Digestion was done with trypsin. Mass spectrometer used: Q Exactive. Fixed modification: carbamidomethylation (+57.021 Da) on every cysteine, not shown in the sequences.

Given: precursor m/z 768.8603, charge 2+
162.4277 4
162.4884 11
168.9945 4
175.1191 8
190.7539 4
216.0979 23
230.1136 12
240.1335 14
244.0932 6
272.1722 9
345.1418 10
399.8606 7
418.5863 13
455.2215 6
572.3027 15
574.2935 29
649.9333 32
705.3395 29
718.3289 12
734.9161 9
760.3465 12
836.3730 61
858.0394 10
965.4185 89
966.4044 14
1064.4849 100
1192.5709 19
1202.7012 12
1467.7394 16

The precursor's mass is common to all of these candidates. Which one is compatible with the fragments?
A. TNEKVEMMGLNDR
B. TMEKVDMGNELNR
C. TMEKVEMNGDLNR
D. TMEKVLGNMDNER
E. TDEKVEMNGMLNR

A, peptide TNEKVEMMGLNDR. Ion matches (b and y): 11 for A, 2 for B, 3 for C, 2 for D and 2 for E.

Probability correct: 0.99
Explained peaks:
175.1191	y1
574.2935	y5
705.3395	y6
836.3730	y7
965.4185	y8
1064.4849	y9
1192.5709	y10
718.3289	y12^2
216.0979	b2
345.1418	b3
572.3027	b5
455.2215	b4-18
760.3465	precursor-17^2
244.0932	int NE